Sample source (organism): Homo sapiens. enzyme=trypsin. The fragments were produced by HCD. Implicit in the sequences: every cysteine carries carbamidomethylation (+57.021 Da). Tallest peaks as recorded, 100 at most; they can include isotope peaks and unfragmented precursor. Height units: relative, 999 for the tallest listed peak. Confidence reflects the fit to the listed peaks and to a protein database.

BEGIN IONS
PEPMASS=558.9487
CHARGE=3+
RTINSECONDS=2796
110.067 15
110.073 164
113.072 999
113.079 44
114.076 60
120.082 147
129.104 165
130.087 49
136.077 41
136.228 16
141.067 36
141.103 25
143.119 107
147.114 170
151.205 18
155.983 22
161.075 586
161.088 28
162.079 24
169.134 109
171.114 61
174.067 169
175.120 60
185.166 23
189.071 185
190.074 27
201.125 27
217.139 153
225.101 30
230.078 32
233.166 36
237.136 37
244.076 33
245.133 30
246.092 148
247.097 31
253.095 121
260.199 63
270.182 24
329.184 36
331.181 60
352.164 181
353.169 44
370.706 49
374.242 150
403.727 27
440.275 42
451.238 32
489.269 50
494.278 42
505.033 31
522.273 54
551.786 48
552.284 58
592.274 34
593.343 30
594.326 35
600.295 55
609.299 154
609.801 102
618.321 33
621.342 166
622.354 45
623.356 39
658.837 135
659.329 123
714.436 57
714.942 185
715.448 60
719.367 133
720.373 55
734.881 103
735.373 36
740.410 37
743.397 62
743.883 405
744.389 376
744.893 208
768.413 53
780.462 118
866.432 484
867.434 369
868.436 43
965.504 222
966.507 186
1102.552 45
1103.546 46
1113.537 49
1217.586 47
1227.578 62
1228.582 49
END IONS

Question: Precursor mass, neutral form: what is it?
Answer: 1673.824 Da, obtained as 3 × (m/z − 1.00728).

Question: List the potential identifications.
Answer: GMGLVN[Deamidated]HVFTEDNLK
Certainty: very high
Other candidates: none

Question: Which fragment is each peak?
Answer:
110.073: imm. H
120.082: imm. F
129.104: y1-H2O
130.087: y1-NH3
143.119: int GL-CO
147.114: y1
161.075: a2
162.079: a2 iso1
171.114: int GL
189.071: b2
190.074: b2 iso1
225.101: int N[Deamidated]H-CO
230.078: int DN
237.136: int HV
245.133: y4 2+
246.092: b3
247.097: b3 iso1
253.095: int N[Deamidated]H
260.199: y2
270.182: int GLV
352.164: int VN[Deamidated]H
353.169: int VN[Deamidated]H iso1
374.242: y3
489.269: y4
551.786: y9 2+
552.284: y9 2+ iso1
600.295: y5-H2O
609.299: y10 2+
609.801: y10 2+ iso1
618.321: y5
658.837: y11 2+
719.367: y6
720.373: y6 iso1
734.881: y13-H2O 2+
735.373: y13-NH3 2+
743.883: y13 2+
744.389: y13 2+ iso1
744.893: y13 2+ iso2
866.432: y7
867.434: y7 iso1
868.436: y7 iso2
965.504: y8
966.507: y8 iso1
1102.552: y9
1103.546: y9 iso1
1217.586: y10

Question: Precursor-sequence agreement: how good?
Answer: The m/z calculates to 558.9434, so the error is +9.5 ppm.

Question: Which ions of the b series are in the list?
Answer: b2 and b3.

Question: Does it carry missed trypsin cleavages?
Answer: Missed cleavages: none.

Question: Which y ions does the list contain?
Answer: y1, y2, y3, y4, y5, y6, y7, y8, y9, y10, y11 and y13.